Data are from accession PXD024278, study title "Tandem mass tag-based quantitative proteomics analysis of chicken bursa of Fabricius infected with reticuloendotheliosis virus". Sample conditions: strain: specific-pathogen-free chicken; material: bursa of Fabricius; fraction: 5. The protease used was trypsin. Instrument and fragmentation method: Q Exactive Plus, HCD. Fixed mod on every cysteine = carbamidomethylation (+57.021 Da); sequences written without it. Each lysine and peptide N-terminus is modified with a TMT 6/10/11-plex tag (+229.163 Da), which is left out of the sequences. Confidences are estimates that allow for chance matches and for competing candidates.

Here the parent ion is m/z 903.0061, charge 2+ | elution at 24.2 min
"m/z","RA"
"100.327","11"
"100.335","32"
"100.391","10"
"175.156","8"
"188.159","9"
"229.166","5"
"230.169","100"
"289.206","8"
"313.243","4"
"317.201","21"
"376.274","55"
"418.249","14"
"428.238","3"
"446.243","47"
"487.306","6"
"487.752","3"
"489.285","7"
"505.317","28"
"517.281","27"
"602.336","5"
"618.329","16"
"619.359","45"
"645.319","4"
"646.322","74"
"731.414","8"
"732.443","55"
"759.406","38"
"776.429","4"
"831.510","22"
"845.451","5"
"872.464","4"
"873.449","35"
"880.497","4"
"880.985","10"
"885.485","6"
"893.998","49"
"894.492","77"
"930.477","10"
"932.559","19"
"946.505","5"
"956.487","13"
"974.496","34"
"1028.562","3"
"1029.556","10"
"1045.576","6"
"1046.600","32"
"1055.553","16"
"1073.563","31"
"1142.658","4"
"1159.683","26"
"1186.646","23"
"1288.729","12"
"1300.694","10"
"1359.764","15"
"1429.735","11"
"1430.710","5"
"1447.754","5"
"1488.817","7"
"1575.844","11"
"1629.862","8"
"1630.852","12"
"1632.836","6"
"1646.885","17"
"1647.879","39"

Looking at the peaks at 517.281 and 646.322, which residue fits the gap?
Here the gap is 129.041, a match for glutamate (E) with its residue mass of 129.043.

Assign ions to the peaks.
376.274 = y1 | 505.317 = y2 | 619.359 = y3 | 732.443 = y4 | 831.510 = y5 | 932.559 = y6 | 1046.600 = y7 | 1159.683 = y8 | 1288.729 = y9 | 1359.764 = y10 | 1488.817 = y11 | 317.201 = b1 | 446.243 = b2 | 517.281 = b3 | 646.322 = b4 | 759.406 = b5 | 873.449 = b6 | 974.496 = b7 | 1073.563 = b8 | 1186.646 = b9 | 1300.694 = b10 | 1429.735 = b11 | 487.306 = y2-H2O | 602.336 = y3-NH3 | 1142.658 = y8-NH3 | 956.487 = b7-H2O | 1055.553 = b8-H2O | 289.206 = a1 | 418.249 = a2 | 489.285 = a3 | 618.329 = a4 | 731.414 = a5 | 845.451 = a6 | 946.505 = a7 | 1045.576 = a8 | 893.998 = prec-H2O²⁺ | 894.492 = prec-NH3²⁺ | 230.169 = whole tag

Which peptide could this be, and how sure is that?
  SEAELNTVLNEK (99%)